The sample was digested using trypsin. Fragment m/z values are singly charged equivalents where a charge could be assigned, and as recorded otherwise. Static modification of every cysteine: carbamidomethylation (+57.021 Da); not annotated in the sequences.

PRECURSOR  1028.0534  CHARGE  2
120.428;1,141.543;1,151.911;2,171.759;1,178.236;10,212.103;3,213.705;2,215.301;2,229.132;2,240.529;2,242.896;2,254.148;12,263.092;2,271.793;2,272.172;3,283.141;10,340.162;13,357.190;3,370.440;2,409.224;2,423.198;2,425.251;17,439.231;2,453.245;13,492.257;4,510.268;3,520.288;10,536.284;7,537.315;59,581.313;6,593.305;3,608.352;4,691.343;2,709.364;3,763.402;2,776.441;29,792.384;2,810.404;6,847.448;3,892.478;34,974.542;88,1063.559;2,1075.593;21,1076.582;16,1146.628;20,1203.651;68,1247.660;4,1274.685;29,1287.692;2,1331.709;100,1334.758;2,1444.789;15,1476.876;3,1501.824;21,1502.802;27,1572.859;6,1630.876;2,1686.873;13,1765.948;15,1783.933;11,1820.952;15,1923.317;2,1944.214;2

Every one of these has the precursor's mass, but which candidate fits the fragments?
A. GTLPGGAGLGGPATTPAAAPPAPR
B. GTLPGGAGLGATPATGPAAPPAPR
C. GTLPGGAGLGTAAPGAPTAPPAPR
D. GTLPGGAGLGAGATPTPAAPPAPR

It's D: GTLPGGAGLGAGATPTPAAPPAPR. In terms of matched b and y ions, the counts are 11 for A, 13 for B, 11 for C and 15 for D.

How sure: firm, 99%
Assignments: 272.172 y2, 537.315 y5, 608.352 y6, 776.441 y8, 974.542 y10, 1075.593 y11, 1146.628 y12, 1203.651 y13, 1274.685 y14, 1331.709 y15, 1444.789 y16, 1501.824 y17, 1572.859 y18, 892.478 y21 2+, 1783.933 b22, 520.288 y5-NH3, 254.148 b3-H2O, 536.284 b7-H2O, 593.305 b8-H2O, 1063.559 b14-H2O, 212.103 int. PGG, 283.141 int. PGGA, 340.162 int. PGGAG, 453.245 int. PGGAGL